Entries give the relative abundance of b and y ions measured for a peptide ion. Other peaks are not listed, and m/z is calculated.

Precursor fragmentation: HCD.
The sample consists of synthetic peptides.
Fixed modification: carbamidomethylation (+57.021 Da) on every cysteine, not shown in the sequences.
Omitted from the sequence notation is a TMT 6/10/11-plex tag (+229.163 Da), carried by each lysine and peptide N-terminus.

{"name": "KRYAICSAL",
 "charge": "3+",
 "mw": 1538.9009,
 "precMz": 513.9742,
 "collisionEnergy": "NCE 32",
 "mass_to_charge": [132.102,203.139,290.171,372.268,450.202,453.800,489.318,545.860,625.876,669.392,704.910],
 "I": [500,220,20,20,20,10,60,160,280,1000,870],
 "ion": ["y1","y2","y3","b2++","y4","b3++","b4++","b5++","b6++","b7++","b8++"]}

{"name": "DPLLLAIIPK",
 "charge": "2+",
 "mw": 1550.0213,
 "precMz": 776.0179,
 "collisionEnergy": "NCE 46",
 "mass_to_charge": [345.197,376.276,442.250,473.328,555.334,586.413,668.418,699.497,770.534,781.502,852.539,965.623],
 "I": [920,260,220,1000,480,80,550,10,20,360,300,40],
 "ion": ["b1","y1","b2","y2","b3","y3","b4","y4","y5","b5","b6","b7"]}

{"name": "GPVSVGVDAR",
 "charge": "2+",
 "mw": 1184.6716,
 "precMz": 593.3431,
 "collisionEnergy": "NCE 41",
 "mass_to_charge": [175.119,246.156,287.192,361.183,384.244,460.251,483.313,517.273,570.345,616.341,669.413,703.373,726.435,802.442,825.503,899.495,940.530],
 "I": [390,1000,210,40,30,10,170,70,360,50,110,90,320,30,50,110,220],
 "ion": ["y1","y2","b1","y3","b2","y4","b3","y5","b4","y6","b5","y7","b6","y8","b7","y9","b8"]}

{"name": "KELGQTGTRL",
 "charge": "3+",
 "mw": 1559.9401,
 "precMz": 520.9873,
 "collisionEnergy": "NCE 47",
 "mass_to_charge": [132.102,288.203,294.218,358.739,389.251,415.281,443.792,446.272,507.821,547.320,558.345,586.856,637.379,675.378,716.471,732.400,845.484,886.576,974.527],
 "I": [120,100,290,1000,50,410,690,180,770,200,290,380,200,80,70,500,240,80,140],
 "ion": ["y1","y2","b1++","b2++","y3","b3++","b4++","y4","b5++","y5","b6++","b7++","b8++","y6","b2","y7","y8","b4","y9"]}

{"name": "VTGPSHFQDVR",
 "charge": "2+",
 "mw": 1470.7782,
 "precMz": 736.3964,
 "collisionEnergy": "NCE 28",
 "mass_to_charge": [175.119,274.187,329.239,430.286,487.308,542.293,572.281,599.806,649.341,671.393,801.400,808.451,955.520,985.485,1042.506,1143.554,1198.605,1297.674],
 "I": [90,1000,190,80,60,20,20,70,40,20,20,40,20,60,90,180,570,30],
 "ion": ["y1","y2","b1","b2","b3","b8++","y10++","b9++","b10++","b5","y6","b6","b7","y8","y9","y10","b9","b10"]}

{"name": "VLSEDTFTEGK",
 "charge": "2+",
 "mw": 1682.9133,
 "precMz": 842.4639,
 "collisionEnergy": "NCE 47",
 "mass_to_charge": [329.239,376.276,433.297,442.323,529.355,562.340,658.397,663.387,773.424,810.456,874.472,911.504],
 "I": [1000,110,250,270,120,60,50,50,170,20,30,10],
 "ion": ["b1","y1","y2","b2","b3","y3","b4","y4","b5","y5","b6","y6"]}

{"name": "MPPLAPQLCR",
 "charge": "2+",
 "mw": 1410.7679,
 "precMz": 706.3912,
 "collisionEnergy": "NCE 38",
 "mass_to_charge": [175.119,335.150,337.176,361.211,372.695,448.234,458.263,477.763,526.289,576.292,668.400,673.345,739.437,744.382,857.466,954.519,964.549,1051.572],
 "I": [300,40,30,830,20,40,80,130,330,20,100,350,240,200,120,280,40,1000],
 "ion": ["y1","y2","y5++","b1","y6++","y3","b2","y8++","y9++","y4","b4","y5","b5","y6","y7","y8","b7","y9"]}

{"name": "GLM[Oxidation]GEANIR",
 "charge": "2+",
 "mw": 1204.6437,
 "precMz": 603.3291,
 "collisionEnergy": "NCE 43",
 "mass_to_charge": [175.119,287.192,288.203,400.276,402.246,473.283,547.311,602.326,604.333,659.347,733.375,804.412,918.455],
 "I": [1000,500,170,490,80,700,110,80,90,400,120,50,70],
 "ion": ["y1","b1","y2","b2","y3","y4","b3","y5","b4","y6","b5","b6","b7"]}